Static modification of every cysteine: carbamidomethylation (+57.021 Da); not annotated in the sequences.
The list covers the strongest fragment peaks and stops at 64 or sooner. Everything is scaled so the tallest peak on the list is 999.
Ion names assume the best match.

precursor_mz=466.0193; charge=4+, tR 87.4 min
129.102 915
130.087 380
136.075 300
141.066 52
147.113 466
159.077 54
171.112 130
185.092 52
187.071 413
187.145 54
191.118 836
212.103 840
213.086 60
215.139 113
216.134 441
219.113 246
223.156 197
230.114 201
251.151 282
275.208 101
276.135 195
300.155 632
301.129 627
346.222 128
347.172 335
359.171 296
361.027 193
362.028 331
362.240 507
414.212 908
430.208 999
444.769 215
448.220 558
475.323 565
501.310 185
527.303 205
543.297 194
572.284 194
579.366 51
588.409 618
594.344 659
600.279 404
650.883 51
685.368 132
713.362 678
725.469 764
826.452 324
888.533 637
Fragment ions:
- 129.102: y1-H2O
- 130.087: y1-NH3
- 136.075: immonium Y
- 147.113: y1
- 159.077: internal GE-CO
- 171.112: internal LG
- 187.071: internal GE
- 187.145: internal TI-CO
- 191.118: a2
- 212.103: internal QT-H2O
- 215.139: internal TI
- 216.134: internal SK
- 219.113: b2
- 223.156: internal HI-CO
- 230.114: internal QT
- 251.151: internal HI
- 275.208: y2
- 276.135: internal FQ
- 300.155: internal LGE
- 301.129: internal YH
- 347.172: b3
- 362.240: y3
- 414.212: internal IYH
- 430.208: b4-H2O
- 444.769: y7++
- 448.220: b4
- 475.323: y4
- 501.310: y8++
- 543.297: b5-H2O
- 588.409: y5
- 594.344: y10++
- 650.883: y11++
- 685.368: b12-NH3++
- 725.469: y6
- 888.533: y7
Top candidate: AFQTILGEIYHIISKK
Reliability: 99%
Other contenders: none
Mods: none | Molecular formula: C88H141N21O23 | Error: -1.5 ppm | Intensity explained: 83% | Protein match: Ras-related protein RABA2c (RABA2C, Q96283) | Organism: Arabidopsis thaliana | Order not fixed by the main ion series: A1-F2, G7-E8

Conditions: Derived from Arabidopsis thaliana. The sample: strain: Col-0; material: roots; treatment: naphthyl acetic acid; dose: 5 µM; time: 3 days after treatment (17 days growth); medium: 0.3x Murashige and Skoog, 1% sucrose, liquid; extract: anti-GFP co-immunoprecipitation of crosslinked microsomes. Proteolysis was carried out with trypsin. The mass spectrometer used for acquisition was Q Exactive.